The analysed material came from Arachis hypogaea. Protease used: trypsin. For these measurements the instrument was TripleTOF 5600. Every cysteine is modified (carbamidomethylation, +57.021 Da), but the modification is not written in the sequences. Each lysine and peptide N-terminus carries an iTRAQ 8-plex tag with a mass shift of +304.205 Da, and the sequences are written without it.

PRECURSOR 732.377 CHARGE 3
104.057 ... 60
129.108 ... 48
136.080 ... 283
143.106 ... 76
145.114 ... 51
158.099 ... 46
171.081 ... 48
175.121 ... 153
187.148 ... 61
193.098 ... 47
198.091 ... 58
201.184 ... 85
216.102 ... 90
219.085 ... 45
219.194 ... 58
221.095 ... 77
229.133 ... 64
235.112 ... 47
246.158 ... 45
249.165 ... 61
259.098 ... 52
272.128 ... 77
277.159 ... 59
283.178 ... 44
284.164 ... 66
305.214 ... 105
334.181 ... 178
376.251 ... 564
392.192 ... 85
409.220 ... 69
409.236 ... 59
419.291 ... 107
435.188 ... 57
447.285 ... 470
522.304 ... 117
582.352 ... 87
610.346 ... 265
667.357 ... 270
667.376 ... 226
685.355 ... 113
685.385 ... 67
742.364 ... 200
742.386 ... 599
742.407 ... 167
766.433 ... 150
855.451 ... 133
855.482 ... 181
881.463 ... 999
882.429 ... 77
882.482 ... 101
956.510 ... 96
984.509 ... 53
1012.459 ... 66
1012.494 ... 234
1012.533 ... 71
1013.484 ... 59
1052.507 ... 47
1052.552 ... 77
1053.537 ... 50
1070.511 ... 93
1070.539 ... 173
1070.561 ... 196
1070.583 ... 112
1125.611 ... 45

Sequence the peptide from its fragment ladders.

The precursor at m/z 732.377 with charge 3+ has a neutral mass of 2194.109 Da.

Start at 19.018 (water plus a proton) and follow the y series from the C-terminus:
y1 175.121: +156.103 = R
y2 246.158: +71.037 = A
y3 409.220: +163.062 = Y
y4 522.304: +113.084 = L/I
y5 685.355: +163.051 = Y
y6 742.386: +57.031 = G
y7 855.482: +113.096 = L/I
y8 956.510: +101.028 = T
y9 1070.561: +114.051 = N
Remaining mass between the last y ion and MH+: 1124.56 = a gap (residues unknown)

Reading the b ions from the N-terminus, with a proton (1.007) as the start:
b1 376.251: +375.244 = A with the terminal +304.21
b2 447.285: +71.034 = A
b3 610.346: +163.061 = Y
b4 667.376: +57.030 = G
b5 766.433: +99.057 = V
b6 881.463: +115.030 = D
b7 1012.494: +131.031 = M

The complement of y 1070.561 lies 113.07 from b 1012.494: L/I

The matched peptide is AAYGVDMLNTIGYIYAR, calculated mass 2194.140 Da. Note that the steps do not separate L from I.

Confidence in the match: confident, 99%
Peak identities: 175.121 -> y1, 229.133 -> y2-NH3, 246.158 -> y2, 305.214 -> tag ion, 376.251 -> b1, 392.192 -> y3-NH3, 409.220 -> y3, 419.291 -> a2, 435.188 -> int. YGVD, 447.285 -> b2, 522.304 -> y4, 582.352 -> a3, 610.346 -> b3, 667.376 -> b4, 685.355 -> y5, 742.386 -> y6, 766.433 -> b5, 855.482 -> y7, 881.463 -> b6, 956.510 -> y8, 984.509 -> a7, 1012.494 -> b7, 1052.552 -> y9-H2O, 1053.537 -> y9-NH3, 1070.561 -> y9, 1125.611 -> b8